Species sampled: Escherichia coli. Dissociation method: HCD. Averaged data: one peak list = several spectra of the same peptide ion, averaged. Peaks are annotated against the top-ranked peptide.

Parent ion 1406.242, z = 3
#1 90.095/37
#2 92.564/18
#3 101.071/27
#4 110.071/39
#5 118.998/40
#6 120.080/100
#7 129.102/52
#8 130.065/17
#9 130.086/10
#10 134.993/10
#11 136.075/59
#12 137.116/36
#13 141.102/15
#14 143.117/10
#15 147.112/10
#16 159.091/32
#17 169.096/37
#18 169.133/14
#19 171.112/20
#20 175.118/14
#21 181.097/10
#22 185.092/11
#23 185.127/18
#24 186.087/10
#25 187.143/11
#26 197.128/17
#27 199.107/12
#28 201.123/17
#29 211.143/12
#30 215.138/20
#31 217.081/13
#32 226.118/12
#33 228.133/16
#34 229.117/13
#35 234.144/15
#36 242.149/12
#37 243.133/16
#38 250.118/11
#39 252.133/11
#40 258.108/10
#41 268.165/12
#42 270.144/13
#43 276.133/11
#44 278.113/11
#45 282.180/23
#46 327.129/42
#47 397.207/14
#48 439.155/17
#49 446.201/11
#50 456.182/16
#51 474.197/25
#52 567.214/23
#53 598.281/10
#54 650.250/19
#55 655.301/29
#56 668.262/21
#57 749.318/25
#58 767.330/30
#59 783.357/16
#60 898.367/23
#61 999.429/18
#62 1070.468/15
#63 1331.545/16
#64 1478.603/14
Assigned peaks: 147.112 -> y1 | 234.144 -> y2 | 397.207 -> y3 | 199.107 -> y3++ | 598.281 -> y5 | 655.301 -> y6 | 783.357 -> y7 | 999.429 -> y9 | 1070.468 -> y10 | 1331.545 -> y13 | 1478.603 -> y14 | 439.155 -> b4 | 567.214 -> b5 | 668.262 -> b6 | 767.330 -> b7 | 898.367 -> b8 | 129.102 -> y1-H2O | 130.086 -> y1-NH3 | 650.250 -> b6-H2O | 749.318 -> b7-H2O | 186.087 -> int QG | 187.143 -> int TL-CO | 197.128 -> int TL-H2O | 201.123 -> int TV | 215.138 -> int TL | 217.081 -> int SE | 250.118 -> int NY-CO | 258.108 -> int EQ | 278.113 -> int NY | 101.071 -> Q immonium | 110.071 -> H immonium | 120.080 -> F immonium | 136.075 -> Y immonium | 159.091 -> W immonium
Likeliest peptide: DGEHQTVMMGWTGDN[+0.9840]GDPDN[+0.9840]FFATLFSCAASEQGSNYSK (very likely, 90%)
Modified residues: deamidation on N15 and deamidation on N20
Molecular formula: C179H254N46O67S3
Calculated monoisotopic mass: 4215.7045 Da
Bonds covered: 15 of 38
Taxon: Escherichia coli